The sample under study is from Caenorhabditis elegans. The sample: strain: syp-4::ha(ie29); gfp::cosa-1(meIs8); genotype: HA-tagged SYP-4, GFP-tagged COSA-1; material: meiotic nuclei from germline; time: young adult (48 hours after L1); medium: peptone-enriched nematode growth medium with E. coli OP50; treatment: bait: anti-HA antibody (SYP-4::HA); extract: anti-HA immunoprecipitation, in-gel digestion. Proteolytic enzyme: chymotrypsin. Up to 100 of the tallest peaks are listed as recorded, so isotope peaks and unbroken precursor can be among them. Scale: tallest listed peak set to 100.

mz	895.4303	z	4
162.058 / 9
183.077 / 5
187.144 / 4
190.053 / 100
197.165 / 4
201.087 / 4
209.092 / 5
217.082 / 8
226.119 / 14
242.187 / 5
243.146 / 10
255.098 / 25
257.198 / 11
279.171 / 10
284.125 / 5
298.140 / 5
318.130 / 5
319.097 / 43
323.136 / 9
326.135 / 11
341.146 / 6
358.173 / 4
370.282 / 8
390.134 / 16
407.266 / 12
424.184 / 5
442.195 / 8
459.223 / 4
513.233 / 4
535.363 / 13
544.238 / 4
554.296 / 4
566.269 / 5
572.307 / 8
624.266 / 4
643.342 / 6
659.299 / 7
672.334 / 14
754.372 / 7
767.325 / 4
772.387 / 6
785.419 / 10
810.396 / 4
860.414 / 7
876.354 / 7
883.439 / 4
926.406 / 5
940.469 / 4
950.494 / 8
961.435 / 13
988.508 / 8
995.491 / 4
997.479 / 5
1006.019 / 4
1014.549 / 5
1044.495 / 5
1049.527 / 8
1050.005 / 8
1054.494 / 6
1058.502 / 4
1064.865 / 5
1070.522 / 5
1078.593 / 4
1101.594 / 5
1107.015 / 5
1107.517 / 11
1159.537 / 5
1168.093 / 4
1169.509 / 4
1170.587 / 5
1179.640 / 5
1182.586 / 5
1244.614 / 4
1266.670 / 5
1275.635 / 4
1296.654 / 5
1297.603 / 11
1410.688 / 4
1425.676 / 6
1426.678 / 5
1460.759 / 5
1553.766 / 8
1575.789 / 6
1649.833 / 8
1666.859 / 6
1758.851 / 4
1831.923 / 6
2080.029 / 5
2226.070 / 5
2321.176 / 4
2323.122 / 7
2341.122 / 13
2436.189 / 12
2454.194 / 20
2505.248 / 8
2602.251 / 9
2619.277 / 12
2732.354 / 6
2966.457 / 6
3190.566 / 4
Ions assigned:
162.06: a1
190.05: b1
255.10: b2-CH4SO
279.17: y2
318.13: internal-SET
319.10: b2
326.14: b3-CH4SO
358.17: internal-DNK
370.28: internal-KKI
390.13: b3
407.27: y3
459.22: internal-TDNK
535.36: y4
659.30: b12++
767.33: b14++
950.49: y8
961.44: b8
1078.59: y9
1179.64: y10
1266.67: y11
1460.76: y13
1831.92: y16
Peptide matches:
1. (+42.01)-M(+15.99)EATDNKINGNASETIKENGHSTKGNEDKKIF, probability 90%
Modified residues: acetylation on the N-terminus and oxidation on M1
Molecular formula: C148H240N44O57S
Theoretical neutral mass: 3577.6955 Da
Precursor error: -0.9 ppm
Share of listed intensity explained: 38%
Bond coverage: 15 of 31
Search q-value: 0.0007
Protein match: RRM domain-containing protein (sqd-1, Q4W5P0)
Residues: 1-32
Species: Caenorhabditis elegans
Precursor neutral mass: 3577.692 Da
Order not fixed by the main ion series: T4-I8, N9-A12, S13-E14, T15-I16, K17-N19, G20-H21, G25-D28, I31-F32